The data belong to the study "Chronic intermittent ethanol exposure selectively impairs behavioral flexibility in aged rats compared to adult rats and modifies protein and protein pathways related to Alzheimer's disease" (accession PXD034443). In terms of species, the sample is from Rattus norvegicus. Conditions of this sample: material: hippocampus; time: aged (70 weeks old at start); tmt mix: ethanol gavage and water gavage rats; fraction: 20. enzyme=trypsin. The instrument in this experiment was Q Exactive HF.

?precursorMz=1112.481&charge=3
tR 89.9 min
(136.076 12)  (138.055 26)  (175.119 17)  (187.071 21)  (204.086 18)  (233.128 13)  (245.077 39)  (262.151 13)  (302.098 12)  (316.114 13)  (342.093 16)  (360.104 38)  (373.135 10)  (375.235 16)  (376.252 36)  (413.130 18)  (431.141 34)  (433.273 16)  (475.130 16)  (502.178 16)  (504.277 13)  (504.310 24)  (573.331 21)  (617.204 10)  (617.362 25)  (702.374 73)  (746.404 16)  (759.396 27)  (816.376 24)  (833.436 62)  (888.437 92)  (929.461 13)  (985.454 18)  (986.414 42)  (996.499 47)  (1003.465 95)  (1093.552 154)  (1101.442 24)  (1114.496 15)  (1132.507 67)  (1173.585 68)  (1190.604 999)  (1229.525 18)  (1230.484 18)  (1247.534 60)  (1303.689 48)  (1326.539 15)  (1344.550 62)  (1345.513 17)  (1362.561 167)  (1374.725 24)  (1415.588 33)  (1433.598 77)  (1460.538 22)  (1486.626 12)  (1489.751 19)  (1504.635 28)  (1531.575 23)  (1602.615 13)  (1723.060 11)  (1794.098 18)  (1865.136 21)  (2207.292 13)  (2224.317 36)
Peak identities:
136.076: immonium Y
175.119: y1
187.071: internal-EG
245.077: internal-ED
262.151: y2
302.098: internal-GED
316.114: internal-EGE
342.093: internal-DED-18
360.104: internal-DED
373.135: internal-DDAA
375.235: y3
376.252: b1
431.141: internal-EGED
433.273: b2
475.130: internal-DEDD
504.277: y4
504.310: b3
573.331: b4-98
617.362: y5
702.374: b5-98
746.404: y6
759.396: b6-98
833.436: y7
888.437: b7-98
986.414: b7
996.499: y8
1003.465: b8-98
1093.552: y9
1101.442: b8
1132.507: b9-98
1173.585: y10-17
1190.604: y10
1230.484: b9
1247.534: b10-98
1303.689: y11
1345.513: b10
1362.561: b11-98
1374.725: y12
1433.598: b12-98
1460.538: b11
1489.751: y13
1504.635: b13-98
1531.575: b12
1602.615: b13
Call: [TMTpro]-AGAS[Phospho]EGEDEDDAADEDALPPYSELELSR
Assignment confidence: 0.98
Not ruled out: none in contention
Calculated mass: 3334.4211 Da | Matched intensity: 87% | Cleavages seen: 23 of 27 | Neutral mass: 3334.421 Da | Order not shown by the fragments: S4-E7, D14-E15